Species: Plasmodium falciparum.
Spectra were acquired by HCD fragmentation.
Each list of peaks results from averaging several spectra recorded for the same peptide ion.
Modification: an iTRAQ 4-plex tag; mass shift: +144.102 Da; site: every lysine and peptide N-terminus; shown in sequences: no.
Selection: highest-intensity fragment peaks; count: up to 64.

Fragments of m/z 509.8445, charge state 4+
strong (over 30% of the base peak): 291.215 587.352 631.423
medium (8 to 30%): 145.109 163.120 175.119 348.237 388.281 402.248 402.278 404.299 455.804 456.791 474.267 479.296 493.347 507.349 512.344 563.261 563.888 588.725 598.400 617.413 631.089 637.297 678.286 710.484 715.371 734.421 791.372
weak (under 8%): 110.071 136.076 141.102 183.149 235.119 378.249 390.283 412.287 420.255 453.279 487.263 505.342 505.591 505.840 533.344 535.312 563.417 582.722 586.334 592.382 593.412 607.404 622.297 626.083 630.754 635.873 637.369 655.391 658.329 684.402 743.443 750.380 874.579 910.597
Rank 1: NKKPLLSIFKK - firm
Modified residues: only the fixed ones
Molecular formula: C83[13C]15H170N21[15N]5O19
Residues whose order the peaks leave open: P4-L5
Peak identities: {"cleaved tag": 145.109, "y1": 291.215, "b3(2+)": 402.278, "y4(2+)": 412.287, "y5(2+)": 455.804, "precursor-H2O(4+)": 505.342, "precursor-NH3(4+)": 505.591, "precursor-NH3(4+) isotope": 505.840, "b5(2+)": 507.349, "y6(2+)": 512.344, "y2": 563.417, "b6(2+)": 563.888, "b10(3+)": 582.722, "y10(3+)": 593.412, "b7-H2O(2+)": 598.400, "b7(2+)": 607.404, "y8(2+)": 617.413, "y3": 710.484, "y5": 910.597}